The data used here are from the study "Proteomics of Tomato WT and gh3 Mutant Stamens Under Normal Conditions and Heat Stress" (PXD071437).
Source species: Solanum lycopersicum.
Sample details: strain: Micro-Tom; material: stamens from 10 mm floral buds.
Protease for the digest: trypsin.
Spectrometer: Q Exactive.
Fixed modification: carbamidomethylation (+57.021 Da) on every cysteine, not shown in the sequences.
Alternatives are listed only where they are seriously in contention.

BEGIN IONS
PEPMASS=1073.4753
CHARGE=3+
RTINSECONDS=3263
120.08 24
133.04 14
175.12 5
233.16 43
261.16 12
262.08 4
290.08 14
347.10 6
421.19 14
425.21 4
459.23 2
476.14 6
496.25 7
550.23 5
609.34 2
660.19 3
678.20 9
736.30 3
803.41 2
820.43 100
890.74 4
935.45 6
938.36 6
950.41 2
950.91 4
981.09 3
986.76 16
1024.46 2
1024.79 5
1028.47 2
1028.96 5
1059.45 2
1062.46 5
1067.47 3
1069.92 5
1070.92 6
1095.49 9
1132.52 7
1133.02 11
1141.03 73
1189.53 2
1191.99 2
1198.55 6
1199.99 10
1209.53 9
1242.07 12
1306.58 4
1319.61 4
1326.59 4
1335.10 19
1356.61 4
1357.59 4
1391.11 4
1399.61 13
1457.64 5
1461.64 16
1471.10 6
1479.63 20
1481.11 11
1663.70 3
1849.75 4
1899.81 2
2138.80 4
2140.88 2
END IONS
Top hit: FICEGESDPKRPNACTFNCDPNIAYSR (99%)
Molecular formula: C135H204N40O46S3; Error: +0.8 ppm; Intensity explained: 87%; Backbone bonds with an ion: 20 of 26; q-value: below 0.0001; Neutral mass: 3217.404 Da; Order not shown by the fragments: P9-K10, P12-C15, P21-N22, Y25-S26
Peak identities: 175.12 -> y1 +R, 425.21 -> y3 +YS, 496.25 -> y4 +A, 609.34 -> y5 +I, 820.43 -> y7 +PN, 935.45 -> y8 +D, 1095.49 -> y9 +C, 1209.53 -> y10 +N, 1356.61 -> y11 +F, 1457.64 -> y12 +T, 1899.81 -> y16, 950.41 -> y16++, 1028.47 -> y17++ +R, 1141.03 -> y19++ +PK, 1198.55 -> y20++ +D, 1242.07 -> y21++ +S, 1306.58 -> y22++ +E, 1335.10 -> y23++ +G, 1399.61 -> y24++ +E, 1479.63 -> y25++ +C, 986.76 -> y25+++, 1024.46 -> y26+++ +I, 261.16 -> b2 +FI, 421.19 -> b3 +C, 550.23 -> b4 +E, 736.30 -> b6 +GE, 938.36 -> b8 +SD, 1319.61 -> b11 +PKR, 1062.46 -> b18++, 1199.99 -> b20++ +CD, 803.41 -> y7-NH3, 459.23 -> y8-H2O++, 1132.52 -> y19-NH3++, 1189.53 -> y20-H2O++, 1326.59 -> y23-NH3++, 1391.11 -> y24-NH3++, 1471.10 -> y25-NH3++, 233.16 -> a2, 1067.47 -> precursor-H2O+++, 262.08 -> int. CT, 290.08 -> int. CE, 347.10 -> int. CEG, 476.14 -> int. CEGE, 120.08 -> immonium F, 133.04 -> immonium C(cam), 950.91 -> y16++ isotope, 1024.79 -> y26+++ isotope, 1028.96 -> y17++ isotope, 1133.02 -> y19-NH3++ isotope